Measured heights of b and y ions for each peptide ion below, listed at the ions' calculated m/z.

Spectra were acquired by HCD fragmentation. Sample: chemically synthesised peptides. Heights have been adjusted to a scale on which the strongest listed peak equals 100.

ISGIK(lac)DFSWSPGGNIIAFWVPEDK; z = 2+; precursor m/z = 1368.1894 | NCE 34
147.113;5 = y(1)
201.123;4 = b(2)
258.145;10 = b(3)
262.140;29 = y(2)
371.229;6 = b(4)
391.182;7 = y(3)
488.235;100 = y(4)
587.304;19 = y(5)
920.451;14 = y(7)
991.488;14 = y(8)
1106.552;5 = b(9)

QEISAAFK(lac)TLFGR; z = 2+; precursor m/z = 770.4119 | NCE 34
175.119;9 = y(1)
232.140;13 = y(2)
258.108;39 = b(2)
371.193;12 = b(3)
379.209;14 = y(3)
458.225;1 = b(4)
470.766;2 = y(7)^2
492.293;12 = y(4)
529.262;1 = b(5)
593.341;27 = y(5)
600.299;1 = b(6)
747.367;1 = b(7)
793.457;31 = y(6)
940.525;51 = y(7)
947.483;1 = b(8)
1011.562;64 = y(8)
1082.599;41 = y(9)
1169.631;100 = y(10)
1282.715;54 = y(11)
1411.758;6 = y(12)

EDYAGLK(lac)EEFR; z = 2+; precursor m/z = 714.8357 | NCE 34
175.119;16 = y(1)
245.077;29 = b(2)
322.187;16 = y(2)
390.698;4 = y(5)^2
408.140;8 = b(3)
447.240;2 = y(6)^2
451.230;9 = y(3)
475.751;1 = y(7)^2
536.199;2 = b(5)
580.273;22 = y(4)
780.389;48 = y(5)
893.473;17 = y(6)
950.494;100 = y(7)
1021.531;49 = y(8)
1184.595;10 = y(9)
1299.622;2 = y(10)

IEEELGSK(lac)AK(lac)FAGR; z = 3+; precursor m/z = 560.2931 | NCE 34
175.119;12 = y(1)
225.627;2 = y(4)^2
232.140;20 = y(2)
243.134;32 = b(2)
303.178;34 = y(3)
325.685;8 = y(5)^2
361.203;3 = y(6)^2
372.177;13 = b(3)
450.246;90 = y(4)
461.261;6 = y(7)^2
501.219;17 = b(4)
504.777;2 = y(8)^2
589.830;2 = y(10)^2
614.303;7 = b(5)
615.317;2 = b(10)^2
650.362;73 = y(5)
671.325;5 = b(6)
721.399;100 = y(6)
758.357;4 = b(7)
921.515;14 = y(7)
958.473;2 = b(8)
1008.547;8 = y(8)
1029.510;3 = b(9)
1065.569;24 = y(9)
1178.653;5 = y(10)
1307.695;1 = y(11)

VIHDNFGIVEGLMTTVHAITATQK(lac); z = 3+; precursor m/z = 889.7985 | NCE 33
110.071;63 = y(1)^2
213.160;7 = b(2)
350.219;10 = b(3)
465.246;11 = b(4)
579.289;9 = b(5)
726.357;12 = b(6)
783.378;30 = b(7)
886.467;100 = y(16)^2
896.462;30 = b(8)
1124.573;10 = b(10)
1181.595;12 = b(11)
1294.679;11 = b(12)

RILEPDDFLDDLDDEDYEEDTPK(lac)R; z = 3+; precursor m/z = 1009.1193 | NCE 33
175.119;35 = y(1)
270.192;9 = b(2)
383.277;17 = b(3)
420.217;7 = b(7)^2
472.288;100 = y(3)
512.319;87 = b(4)
573.336;89 = y(4)
665.320;8 = b(11)^2
688.362;36 = y(5)
724.399;17 = b(6)
817.405;62 = y(6)
839.426;95 = b(7)
946.448;63 = y(7)
986.494;65 = b(8)
1099.578;36 = b(9)
1109.511;38 = y(8)
1214.605;37 = b(10)
1224.538;30 = y(9)
1329.632;71 = b(11)
1353.580;13 = y(10)
1442.716;8 = b(12)
1468.607;21 = y(11)
1557.743;11 = b(13)
1583.634;23 = y(12)

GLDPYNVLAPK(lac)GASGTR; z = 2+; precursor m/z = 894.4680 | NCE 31
171.113;9 = b(2)
175.119;67 = y(1)
276.167;25 = y(2)
286.140;11 = b(3)
333.188;6 = y(3)
383.193;5 = b(4)
420.220;3 = y(4)
491.257;2 = y(5)
546.256;5 = b(5)
548.279;8 = y(6)
660.299;2 = b(6)
751.902;2 = y(14)^2
759.367;11 = b(7)
809.415;2 = y(15)^2
845.448;100 = y(8)
872.451;4 = b(8)
916.485;52 = y(9)
943.488;5 = b(9)
1029.569;61 = y(10)
1040.541;1 = b(10)
1128.637;12 = y(11)
1242.680;22 = y(12)
1405.743;3 = y(13)
1502.796;1 = y(14)

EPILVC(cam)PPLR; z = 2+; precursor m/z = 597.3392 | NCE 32
175.119;20 = y(1)
227.103;8 = b(2)
288.203;1 = y(2)
321.673;6 = y(5)^2
340.187;6 = b(3)
371.207;2 = y(6)^2
427.749;3 = y(7)^2
453.271;5 = b(4)
482.309;47 = y(4)
484.292;4 = y(8)^2
532.818;2 = y(9)^2
552.339;2 = b(5)
642.339;100 = y(5)
712.370;3 = b(6)
741.408;74 = y(6)
854.492;35 = y(7)
967.576;17 = y(8)
1019.559;1 = b(9)

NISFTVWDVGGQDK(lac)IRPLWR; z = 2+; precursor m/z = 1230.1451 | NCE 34
175.119;93 = y(1)
228.134;38 = b(2)
571.335;37 = y(4)
699.386;15 = y(11)^2
748.920;100 = y(12)^2
1040.636;24 = y(7)